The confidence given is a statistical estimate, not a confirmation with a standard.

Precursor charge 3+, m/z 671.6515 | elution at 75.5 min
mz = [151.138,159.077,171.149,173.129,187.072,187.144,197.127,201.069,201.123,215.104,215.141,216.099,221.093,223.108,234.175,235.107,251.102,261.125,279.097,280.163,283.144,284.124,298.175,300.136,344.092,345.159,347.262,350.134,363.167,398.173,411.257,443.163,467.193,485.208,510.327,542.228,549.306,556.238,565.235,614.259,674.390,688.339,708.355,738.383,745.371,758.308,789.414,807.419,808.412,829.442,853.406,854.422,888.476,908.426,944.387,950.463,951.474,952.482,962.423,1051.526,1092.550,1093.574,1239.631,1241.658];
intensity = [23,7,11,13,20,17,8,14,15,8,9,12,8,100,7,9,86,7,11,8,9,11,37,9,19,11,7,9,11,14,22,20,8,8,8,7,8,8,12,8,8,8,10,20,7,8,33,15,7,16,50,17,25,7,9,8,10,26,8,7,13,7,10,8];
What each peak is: y1 +K[+4.0251] (151.138), y2 +M[+15.9949] (298.175), y3 +I (411.257), y4 +V (510.327), y5 +C[+125.0477] (738.383), y6 +D (853.406), y7 +V (952.482), y8 +V (1051.526), b2 +SY (251.102), b3 +F (398.173), b4 +S (485.208), y2-CH4SO (234.175), y2-H2O (280.163), y3-CH4SO (347.262), y5-CH4SO (674.390), y6-CH4SO (789.414), y7-CH4SO (888.476), b4-H2O (467.193), b6-H2O (758.308), b8-H2O (944.387), a2 (223.108), internal GE-CO (159.077), internal GE (187.072), internal VD (215.104), internal SQ (216.099), internal YG (221.093), internal FS (235.107), internal IM[+15.9949] (261.125), internal DC[+125.0477] (344.092), internal FSQ-H2O (345.159), internal YGE (350.134), internal FSQ (363.167), internal VDC[+125.0477] (443.163), internal VVDC[+125.0477] (542.228)
Ranked matches:
1. SYFSQYGEVVDC[+125.0477]VIM[+15.9949]K[+4.0251] 0.90
Organism: Homo sapiens

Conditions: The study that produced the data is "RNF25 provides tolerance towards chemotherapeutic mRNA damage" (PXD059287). This one is from Homo sapiens. Sample details: strain: HAP1; material: cells; dose: 5 µM; time: 4 hours; extract: diGly (ubiquitin remnant) peptide enrichment. Protein cleavage by trypsin. The spectra come from Q Exactive Plus, and fragmentation was by HCD.